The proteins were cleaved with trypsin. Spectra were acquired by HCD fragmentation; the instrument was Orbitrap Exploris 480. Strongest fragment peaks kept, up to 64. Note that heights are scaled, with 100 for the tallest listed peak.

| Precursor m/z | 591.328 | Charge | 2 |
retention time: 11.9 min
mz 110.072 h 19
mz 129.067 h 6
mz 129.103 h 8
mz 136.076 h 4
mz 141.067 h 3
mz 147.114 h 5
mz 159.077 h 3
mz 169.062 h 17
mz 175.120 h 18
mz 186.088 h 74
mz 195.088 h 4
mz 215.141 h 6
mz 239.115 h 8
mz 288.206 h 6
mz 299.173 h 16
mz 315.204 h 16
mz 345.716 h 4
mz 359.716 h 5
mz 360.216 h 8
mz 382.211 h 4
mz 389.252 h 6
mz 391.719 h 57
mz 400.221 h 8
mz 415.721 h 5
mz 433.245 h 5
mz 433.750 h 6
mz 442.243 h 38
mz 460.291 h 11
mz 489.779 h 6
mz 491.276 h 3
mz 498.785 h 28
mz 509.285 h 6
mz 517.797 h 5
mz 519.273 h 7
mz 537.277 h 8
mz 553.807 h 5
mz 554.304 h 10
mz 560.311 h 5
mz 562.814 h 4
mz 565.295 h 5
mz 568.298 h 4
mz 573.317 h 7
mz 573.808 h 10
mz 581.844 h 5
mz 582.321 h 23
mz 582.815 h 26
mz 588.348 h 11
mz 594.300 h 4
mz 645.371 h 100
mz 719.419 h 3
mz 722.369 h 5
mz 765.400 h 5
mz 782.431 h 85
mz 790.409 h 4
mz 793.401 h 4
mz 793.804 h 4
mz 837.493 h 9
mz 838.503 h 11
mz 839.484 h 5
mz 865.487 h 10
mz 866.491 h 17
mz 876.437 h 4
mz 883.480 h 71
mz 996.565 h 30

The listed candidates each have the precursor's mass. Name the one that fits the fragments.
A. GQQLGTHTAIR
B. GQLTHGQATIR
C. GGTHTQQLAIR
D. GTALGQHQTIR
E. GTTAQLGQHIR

B, that is, GQLTHGQATIR.

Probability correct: 99%
Fragment matches:
175.120 → y1
288.206 → y2
389.252 → y3
460.291 → y4
588.348 → y5
645.371 → y6
782.431 → y7
391.719 → y7^2
883.480 → y8
442.243 → y8^2
996.565 → y9
498.785 → y9^2
562.814 → y10^2
186.088 → b2
299.173 → b3
400.221 → b4
537.277 → b5
594.300 → b6
793.401 → b8
765.400 → y7-NH3
489.779 → y9-H2O^2
553.807 → y10-H2O^2
554.304 → y10-NH3^2
169.062 → b2-NH3
382.211 → b4-H2O
519.273 → b5-H2O
876.437 → b9-H2O
509.285 → a5
582.321 → precursor-H2O^2
582.815 → precursor-NH3^2
195.088 → internal HG
215.141 → internal LT
239.115 → internal TH
110.072 → imm. H